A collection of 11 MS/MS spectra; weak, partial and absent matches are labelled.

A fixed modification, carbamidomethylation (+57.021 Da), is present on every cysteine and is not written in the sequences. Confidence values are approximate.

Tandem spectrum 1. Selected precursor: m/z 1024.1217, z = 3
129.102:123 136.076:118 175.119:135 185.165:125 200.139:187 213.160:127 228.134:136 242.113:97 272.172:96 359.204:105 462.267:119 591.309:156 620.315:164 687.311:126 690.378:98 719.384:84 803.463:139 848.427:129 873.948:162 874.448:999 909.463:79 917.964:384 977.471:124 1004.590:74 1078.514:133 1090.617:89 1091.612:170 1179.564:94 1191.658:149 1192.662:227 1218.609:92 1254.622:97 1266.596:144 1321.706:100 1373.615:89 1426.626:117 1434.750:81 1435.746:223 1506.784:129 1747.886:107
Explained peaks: [(175.119, "y1 +R"), (272.172, "y2 +P"), (359.204, "y3 +S"), (620.315, "y5 +FN"), (719.384, "y6 +V"), (848.427, "y7 +E"), (977.471, "y8 +E"), (1078.514, "y9 +T"), (1179.564, "y10 +T"), (1266.596, "y11 +S"), (1426.626, "y12 +C"), (228.134, "b2 +NI"), (1373.615, "b12"), (687.311, "b12++"), (200.139, "a2"), (136.076, "Imm-Y")]
Matches:
1) NIIEATHMYDNAAEACSTTEEVFNSPR	0.99
Formula: C128H196N36O48S2
Precursor error: -0.4 ppm
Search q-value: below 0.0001
Source protein: Rho GTPase-activating protein 35 (ARHGAP35, Q9NRY4)

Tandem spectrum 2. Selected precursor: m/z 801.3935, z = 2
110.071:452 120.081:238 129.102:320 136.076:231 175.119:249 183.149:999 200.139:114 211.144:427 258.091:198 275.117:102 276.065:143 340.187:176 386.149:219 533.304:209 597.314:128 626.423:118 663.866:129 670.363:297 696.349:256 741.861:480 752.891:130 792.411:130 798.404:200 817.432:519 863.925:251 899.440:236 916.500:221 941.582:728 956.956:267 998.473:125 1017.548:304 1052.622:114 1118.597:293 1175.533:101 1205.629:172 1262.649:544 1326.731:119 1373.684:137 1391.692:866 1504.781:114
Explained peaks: [(626.423, "y6"), (941.582, "y9 +PAF"), (1326.731, "y12 +PCQ"), (663.866, "y12++"), (276.065, "b2 +CD"), (129.102, "y1-H2O"), (1052.622, "y10-NH3"), (120.081, "Imm-F")]
Matches:
1) CDPCQPAFGPVLLK	0.60

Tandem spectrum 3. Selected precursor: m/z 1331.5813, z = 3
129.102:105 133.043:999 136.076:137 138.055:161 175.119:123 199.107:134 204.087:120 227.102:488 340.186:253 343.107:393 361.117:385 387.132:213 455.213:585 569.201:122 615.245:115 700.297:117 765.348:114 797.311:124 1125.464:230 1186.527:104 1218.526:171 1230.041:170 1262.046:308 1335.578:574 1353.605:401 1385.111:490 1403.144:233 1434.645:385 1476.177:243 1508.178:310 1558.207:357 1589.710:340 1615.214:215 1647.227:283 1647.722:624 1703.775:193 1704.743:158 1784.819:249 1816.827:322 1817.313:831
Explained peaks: [(175.119, "y1 +R"), (1218.526, "y23++"), (1262.046, "y24++ +S"), (1335.578, "y25++ +F"), (1385.111, "y26++ +V"), (1434.645, "y27++ +V"), (1508.178, "y28++ +F"), (1589.710, "y29++ +Y"), (1647.227, "y30++ +D"), (1703.775, "y31++ +L"), (1816.827, "y33++ +PE"), (361.117, "b3 +EAC"), (700.297, "b6 +PEL"), (1125.464, "b9 +DYF"), (1186.527, "y23-CH4SO++"), (1230.041, "y24-CH4SO++"), (1476.177, "y28-CH4SO++"), (1784.819, "y33-CH4SO++"), (343.107, "b3-H2O"), (569.201, "b5-H2O"), (797.311, "b7-H2O"), (199.107, "int. PE-CO"), (227.102, "int. PE"), (340.186, "int. PEL"), (387.132, "int. CPE"), (455.213, "int. PELD"), (765.348, "int. PELDYF"), (133.043, "Imm-C(cam)"), (136.076, "Imm-Y"), (1647.722, "y30++ isotope"), (1817.313, "y33++ isotope")]
Matches:
1) EACPELDYFVVFSSVSCGRGNAGQSNYGFANSAM(ox)ER	0.90
Formula: C169H250N48O59S3
Precursor error: +0.5 ppm
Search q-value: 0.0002
Source protein: Fatty acid synthase (FASN, P49327)

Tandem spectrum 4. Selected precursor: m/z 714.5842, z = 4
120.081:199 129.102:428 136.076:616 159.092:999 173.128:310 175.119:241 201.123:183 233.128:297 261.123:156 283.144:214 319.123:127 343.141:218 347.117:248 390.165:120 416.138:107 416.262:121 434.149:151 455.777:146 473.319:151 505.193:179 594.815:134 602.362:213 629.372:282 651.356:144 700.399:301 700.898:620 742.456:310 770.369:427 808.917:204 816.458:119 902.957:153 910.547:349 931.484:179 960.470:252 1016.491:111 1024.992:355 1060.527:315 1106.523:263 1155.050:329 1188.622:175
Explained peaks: [(175.119, "y1 +R"), (473.319, "y4 +GKI"), (602.362, "y5 +E"), (816.458, "y7 +VD"), (931.484, "y8 +D"), (1060.527, "y9 +E"), (1188.622, "y10 +K"), (594.815, "y10++"), (651.356, "y11++ +L"), (808.917, "y13++ +WE"), (902.957, "y15++ +ST"), (960.470, "y16++ +D"), (1024.992, "y17++ +E"), (1106.523, "y18++ +Y"), (1155.050, "y19++ +P"), (770.369, "y19+++"), (347.117, "b2 +WC"), (434.149, "b3 +S"), (416.138, "b3-H2O"), (319.123, "a2"), (173.128, "int. SL-CO"), (201.123, "int. SL"), (233.128, "int. PY-CO"), (261.123, "int. PY"), (390.165, "int. PYE"), (505.193, "int. PYED"), (136.076, "Imm-Y"), (159.092, "Imm-W")]
Matches:
1) WCSLPYEDSTWELKEDVDEGKIR	0.99
Formula: C126H187N31O43S
Precursor error: -1.5 ppm
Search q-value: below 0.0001
Source protein: Chromodomain-helicase-DNA-binding protein 8 (CHD8, Q9HCK8)

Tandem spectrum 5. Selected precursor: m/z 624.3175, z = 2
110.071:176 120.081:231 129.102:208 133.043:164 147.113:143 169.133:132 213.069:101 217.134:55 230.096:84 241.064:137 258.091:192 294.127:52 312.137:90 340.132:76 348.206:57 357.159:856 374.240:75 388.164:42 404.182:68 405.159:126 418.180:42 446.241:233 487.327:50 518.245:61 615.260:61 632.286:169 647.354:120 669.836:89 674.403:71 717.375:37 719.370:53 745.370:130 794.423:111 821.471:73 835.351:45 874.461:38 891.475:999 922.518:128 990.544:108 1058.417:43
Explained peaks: [(147.113, "y1 +K"), (374.240, "y3 +NI"), (487.327, "y4 +L"), (647.354, "y5 +C"), (794.423, "y6 +F"), (891.475, "y7 +P"), (446.241, "y7++"), (990.544, "y8 +V"), (258.091, "b2 +CP"), (357.159, "b3 +V"), (129.102, "y1-H2O"), (133.043, "a1"), (230.096, "a2"), (388.164, "int. CLN"), (405.159, "int. PFC"), (518.245, "int. PFCL"), (632.286, "int. PFCLN"), (745.370, "int. PFCLNI"), (120.081, "Imm-F")]
Matches:
1) CPVPFCLNIK	0.99
Formula: C56H90N14O14S2
Precursor error: +0.2 ppm
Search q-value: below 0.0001

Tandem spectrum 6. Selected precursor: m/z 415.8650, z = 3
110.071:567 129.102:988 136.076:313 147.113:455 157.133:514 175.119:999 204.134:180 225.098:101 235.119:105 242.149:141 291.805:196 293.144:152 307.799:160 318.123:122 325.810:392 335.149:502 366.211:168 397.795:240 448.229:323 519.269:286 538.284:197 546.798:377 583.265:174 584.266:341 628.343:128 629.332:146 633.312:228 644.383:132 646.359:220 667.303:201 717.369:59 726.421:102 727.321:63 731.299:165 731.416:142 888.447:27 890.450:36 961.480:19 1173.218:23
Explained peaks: [(175.119, "y1 +R"), (335.149, "y2 +C"), (448.229, "y3 +L"), (519.269, "y4 +A"), (633.312, "y5 +N"), (890.450, "y8 +SAV"), (727.321, "b7"), (318.123, "y2-NH3"), (110.071, "Imm-H")]
Matches:
1) MSHSAVNALCR	0.99
Formula: C49H84N18O16S2
Precursor error: -1.8 ppm
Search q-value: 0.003
Source protein: Disco-interacting protein 2 homolog B (DIP2B, Q9P265)

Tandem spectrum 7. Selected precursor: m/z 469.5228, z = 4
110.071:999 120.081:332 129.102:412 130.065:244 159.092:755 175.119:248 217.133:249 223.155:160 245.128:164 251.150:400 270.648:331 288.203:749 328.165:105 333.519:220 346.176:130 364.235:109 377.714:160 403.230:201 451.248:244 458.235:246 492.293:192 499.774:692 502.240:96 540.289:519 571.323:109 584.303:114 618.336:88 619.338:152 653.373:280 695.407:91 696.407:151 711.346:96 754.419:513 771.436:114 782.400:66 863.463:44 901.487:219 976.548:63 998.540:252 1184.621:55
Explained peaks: [(458.235, "y4"), (571.323, "y5 +L"), (771.436, "y7 +TV"), (492.293, "b5"), (863.463, "b8 +LEE"), (976.548, "b9 +L"), (129.102, "y1-H2O"), (110.071, "Imm-H")]
Matches:
1) LAHGLLEELKTVLSSHK	0.90
Formula: C84H143N23O25
Precursor error: -0.2 ppm
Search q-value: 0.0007
Source protein: Stalled ribosome sensor GCN1 (GCN1, Q92616)

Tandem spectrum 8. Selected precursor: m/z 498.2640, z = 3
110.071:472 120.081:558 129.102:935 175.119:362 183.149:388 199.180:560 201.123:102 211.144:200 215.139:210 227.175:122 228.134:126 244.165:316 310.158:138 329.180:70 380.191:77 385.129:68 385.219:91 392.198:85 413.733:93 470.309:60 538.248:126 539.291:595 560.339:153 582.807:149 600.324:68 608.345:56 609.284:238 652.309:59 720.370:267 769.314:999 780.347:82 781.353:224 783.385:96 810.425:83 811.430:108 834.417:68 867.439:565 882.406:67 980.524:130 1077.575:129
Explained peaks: [(244.165, "y2 +PK"), (560.339, "y5 +STK"), (720.370, "y6 +C"), (867.439, "y7 +F"), (980.524, "y8 +I"), (1077.575, "y9 +P"), (539.291, "y9++"), (582.807, "y10++ +S"), (228.134, "b3 +GGL"), (329.180, "b4 +T"), (129.102, "y1-H2O"), (608.345, "b7-H2O"), (120.081, "Imm-F")]
Matches:
1) GGLTSPIFCSTKPK	0.99
Formula: C66H109N17O20S
Precursor error: -3.6 ppm
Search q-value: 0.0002
Source protein: Proline-rich protein 12 (PRR12, Q9ULL5)

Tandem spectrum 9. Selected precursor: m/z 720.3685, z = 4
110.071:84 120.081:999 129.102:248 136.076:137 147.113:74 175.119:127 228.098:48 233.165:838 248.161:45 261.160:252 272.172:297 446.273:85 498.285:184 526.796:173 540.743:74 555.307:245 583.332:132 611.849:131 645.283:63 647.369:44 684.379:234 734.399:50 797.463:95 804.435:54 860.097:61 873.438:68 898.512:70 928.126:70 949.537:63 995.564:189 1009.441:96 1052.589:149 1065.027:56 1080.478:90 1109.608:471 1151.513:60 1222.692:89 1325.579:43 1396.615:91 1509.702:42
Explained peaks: [(175.119, "y1 +R"), (446.273, "y4 +AVT"), (583.332, "y5 +H"), (684.379, "y6 +T"), (797.463, "y7 +L"), (898.512, "y8 +T"), (995.564, "y9 +P"), (498.285, "y9++"), (1052.589, "y10 +G"), (526.796, "y10++"), (1109.608, "y11 +G"), (555.307, "y11++"), (1222.692, "y12 +L"), (611.849, "y12++"), (647.369, "y13++ +A"), (734.399, "y15++ +SS"), (873.438, "y25+++"), (261.160, "b2 +FI"), (233.165, "a2"), (110.071, "Imm-H"), (120.081, "Imm-F"), (136.076, "Imm-Y")]
Matches:
1) FIADCYTRLEAASSALGGPTLTHAVTR	0.99
Formula: C125H200N36O40S
Precursor error: +0.2 ppm
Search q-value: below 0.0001
Source protein: Ubiquitin carboxyl-terminal hydrolase 24 (USP24, Q9UPU5)

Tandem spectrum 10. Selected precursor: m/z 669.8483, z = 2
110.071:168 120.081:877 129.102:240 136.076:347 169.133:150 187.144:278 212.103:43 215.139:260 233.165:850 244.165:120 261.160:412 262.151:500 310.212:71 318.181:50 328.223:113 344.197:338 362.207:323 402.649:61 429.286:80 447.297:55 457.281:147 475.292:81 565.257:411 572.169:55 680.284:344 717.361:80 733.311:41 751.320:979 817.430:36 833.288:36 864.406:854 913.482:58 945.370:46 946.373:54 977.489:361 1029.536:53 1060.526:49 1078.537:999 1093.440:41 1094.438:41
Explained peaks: [(262.151, "y2 +SR"), (565.257, "y5 +TSD"), (680.284, "y6 +D"), (751.320, "y7 +A"), (864.406, "y8 +L"), (977.489, "y9 +L"), (1078.537, "y10 +T"), (261.160, "b2 +FI"), (362.207, "b3 +T"), (475.292, "b4 +L"), (733.311, "y7-H2O"), (1060.526, "y10-H2O"), (344.197, "b3-H2O"), (457.281, "b4-H2O"), (233.165, "a2"), (447.297, "a4"), (187.144, "int. IT-CO"), (215.139, "int. IT"), (310.212, "int. ITL-H2O"), (328.223, "int. ITL"), (120.081, "Imm-F")]
Matches:
1) FITLLADTSDSR	0.99
Formula: C58H95N15O21
Precursor error: -0.5 ppm
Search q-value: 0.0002
Source protein: Integrator complex subunit 1 (INTS1, Q8N201)

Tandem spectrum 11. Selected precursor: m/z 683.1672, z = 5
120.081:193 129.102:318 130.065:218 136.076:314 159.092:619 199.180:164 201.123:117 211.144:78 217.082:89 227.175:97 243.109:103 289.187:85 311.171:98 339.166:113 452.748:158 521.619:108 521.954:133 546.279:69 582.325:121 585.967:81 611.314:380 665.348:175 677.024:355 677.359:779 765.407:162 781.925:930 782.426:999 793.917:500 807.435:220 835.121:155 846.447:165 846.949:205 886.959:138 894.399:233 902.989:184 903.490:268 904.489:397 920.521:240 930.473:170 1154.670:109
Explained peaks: [(289.187, "y3 +AAK"), (665.348, "y12++"), (765.407, "y14++ +TV"), (793.917, "y15++ +G"), (886.959, "y16++ +W"), (930.473, "y17++ +S"), (611.314, "b5"), (807.435, "b7 +PV"), (920.521, "b8 +L"), (582.325, "b10++ +KD"), (129.102, "y1-H2O"), (201.123, "y2-NH3"), (903.490, "b8-NH3"), (904.489, "b15-H2O++"), (136.076, "Imm-Y"), (159.092, "Imm-W")]
Matches:
1) LRPEDPVLKDLYLSWGTVLERDGHYAVAAK	0.90
Formula: C156H243N41O45
Precursor error: +0.3 ppm
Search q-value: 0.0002
Source protein: Gem-associated protein 5 (GEMIN5, Q8TEQ6)

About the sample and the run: The sample is from Homo sapiens. Protein digestion was performed with trypsin. Fragmentation mode: HCD.